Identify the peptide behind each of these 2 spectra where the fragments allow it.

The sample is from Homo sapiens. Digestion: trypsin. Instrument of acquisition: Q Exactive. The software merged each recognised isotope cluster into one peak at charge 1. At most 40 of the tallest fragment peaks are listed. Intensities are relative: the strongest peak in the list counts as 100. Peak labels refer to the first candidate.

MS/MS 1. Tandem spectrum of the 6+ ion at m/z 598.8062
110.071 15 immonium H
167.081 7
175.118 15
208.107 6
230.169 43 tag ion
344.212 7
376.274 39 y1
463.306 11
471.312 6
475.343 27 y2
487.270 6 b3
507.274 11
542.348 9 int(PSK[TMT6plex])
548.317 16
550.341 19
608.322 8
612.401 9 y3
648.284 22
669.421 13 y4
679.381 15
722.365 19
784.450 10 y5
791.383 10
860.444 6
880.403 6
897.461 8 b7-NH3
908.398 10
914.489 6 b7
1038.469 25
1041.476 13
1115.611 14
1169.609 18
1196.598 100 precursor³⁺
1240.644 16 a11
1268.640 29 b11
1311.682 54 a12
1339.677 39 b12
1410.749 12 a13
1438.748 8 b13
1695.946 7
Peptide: [TMT6plex]-GEAAAERPGEAAVAS[Phospho]SPSK[TMT6plex]ANGQEN[Deamidated]GHVK[TMT6plex]
Posterior probability: 0.80
Next best: something else, probability 0.20

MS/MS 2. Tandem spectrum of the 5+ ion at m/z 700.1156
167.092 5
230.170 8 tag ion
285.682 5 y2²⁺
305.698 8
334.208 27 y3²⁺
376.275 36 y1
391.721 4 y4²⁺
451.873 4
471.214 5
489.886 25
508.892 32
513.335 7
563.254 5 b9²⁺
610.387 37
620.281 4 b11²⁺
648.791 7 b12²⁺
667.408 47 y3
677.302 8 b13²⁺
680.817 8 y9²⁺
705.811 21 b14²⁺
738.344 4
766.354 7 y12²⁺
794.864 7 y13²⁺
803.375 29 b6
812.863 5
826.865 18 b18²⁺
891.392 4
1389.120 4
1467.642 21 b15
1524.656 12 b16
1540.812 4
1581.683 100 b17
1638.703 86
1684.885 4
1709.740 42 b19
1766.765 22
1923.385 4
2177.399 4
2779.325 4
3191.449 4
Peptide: [TMT6plex]-TDNAGDQHGGGGGGGGGAGAAGGGGGGENYDDPH[Carbamidomethyl]K[TMT6plex]
Posterior probability: 0.65
Next best: [TMT6plex]-TDNAGDQHGGGGGGGGGAGAAGGGGGGENYDD[Carbamidomethyl]PHK[TMT6plex], probability 0.05; something else, probability 0.30
Too few site-determining ions to place the modification firmly.